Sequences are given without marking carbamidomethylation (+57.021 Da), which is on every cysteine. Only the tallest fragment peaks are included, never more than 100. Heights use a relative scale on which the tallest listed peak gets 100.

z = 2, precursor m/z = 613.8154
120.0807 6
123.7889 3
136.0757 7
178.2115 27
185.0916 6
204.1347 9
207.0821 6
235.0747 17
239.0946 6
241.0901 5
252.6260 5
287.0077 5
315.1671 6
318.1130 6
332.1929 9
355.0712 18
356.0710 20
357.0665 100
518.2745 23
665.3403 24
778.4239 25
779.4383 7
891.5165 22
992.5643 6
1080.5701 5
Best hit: M[Oxidation]STLLFWQGK
Probability: 0.99
Chemical formula: C57H87N13O15S | Monoisotopic mass: 1225.6165 Da | Precursor error: -0.2 ppm | Matched intensity: 43% | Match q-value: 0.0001 | Observed mass: 1225.616 Da | Residues whose order the peaks leave open: M1-S2, G9-K10
Annotated peaks: y2 +GK = 204.1347 | y3 +Q = 332.1929 | y4 +W = 518.2745 | y5 +F = 665.3403 | y6 +L = 778.4239 | y7 +L = 891.5165 | y8 +T = 992.5643 | b2 +M[Oxidation]S = 235.0747 | y3-NH3 = 315.1671 | b3-H2O = 318.1130 | a2 = 207.0821 | immonium F = 120.0807

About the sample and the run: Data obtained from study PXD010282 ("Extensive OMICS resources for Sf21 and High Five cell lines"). Species in the dataset: Spodoptera frugiperda and Trichoplusia ni. Protein digestion was performed with trypsin. Charge deconvolution was applied to those fragments whose charge was readable.